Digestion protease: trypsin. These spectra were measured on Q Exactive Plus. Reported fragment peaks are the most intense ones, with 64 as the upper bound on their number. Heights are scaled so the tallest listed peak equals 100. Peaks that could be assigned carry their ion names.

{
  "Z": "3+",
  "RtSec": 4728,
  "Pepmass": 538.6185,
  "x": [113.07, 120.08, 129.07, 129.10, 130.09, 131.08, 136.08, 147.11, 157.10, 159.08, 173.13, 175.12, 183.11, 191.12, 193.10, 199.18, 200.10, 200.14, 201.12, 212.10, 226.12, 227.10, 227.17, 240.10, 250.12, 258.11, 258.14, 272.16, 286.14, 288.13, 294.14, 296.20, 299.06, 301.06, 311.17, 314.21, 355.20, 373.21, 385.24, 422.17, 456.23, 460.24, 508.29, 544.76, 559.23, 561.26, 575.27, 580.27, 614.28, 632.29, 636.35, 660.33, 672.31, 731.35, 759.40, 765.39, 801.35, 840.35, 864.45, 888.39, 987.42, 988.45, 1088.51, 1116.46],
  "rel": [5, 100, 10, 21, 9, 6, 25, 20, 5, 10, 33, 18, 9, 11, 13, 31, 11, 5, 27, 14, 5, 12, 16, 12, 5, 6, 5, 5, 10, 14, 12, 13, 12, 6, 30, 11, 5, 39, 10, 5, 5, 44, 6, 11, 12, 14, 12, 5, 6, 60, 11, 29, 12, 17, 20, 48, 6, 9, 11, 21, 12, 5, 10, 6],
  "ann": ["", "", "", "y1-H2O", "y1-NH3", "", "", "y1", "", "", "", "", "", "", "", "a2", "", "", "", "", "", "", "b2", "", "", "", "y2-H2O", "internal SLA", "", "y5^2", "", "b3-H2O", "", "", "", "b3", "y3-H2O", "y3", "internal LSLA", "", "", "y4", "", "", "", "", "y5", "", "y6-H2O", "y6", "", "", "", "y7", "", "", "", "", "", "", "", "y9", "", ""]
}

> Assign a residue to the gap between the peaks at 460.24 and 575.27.
gap=115.03; residue=asparagine (N) with deamidation; residue mass=115.03

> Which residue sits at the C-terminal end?
Lysine, K.

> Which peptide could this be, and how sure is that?
- ILSLAQEQVGN[Deamidated]SPEK 0.99

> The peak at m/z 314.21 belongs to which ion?
The ion b3 gives the peak at m/z 314.21; it corresponds to the first 3 residues (ILS), charge 1+.

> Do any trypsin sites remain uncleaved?
No site was missed.

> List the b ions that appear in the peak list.
b2 and b3.

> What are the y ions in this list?
y1, y3, y4, y5, y6, y7 and y9.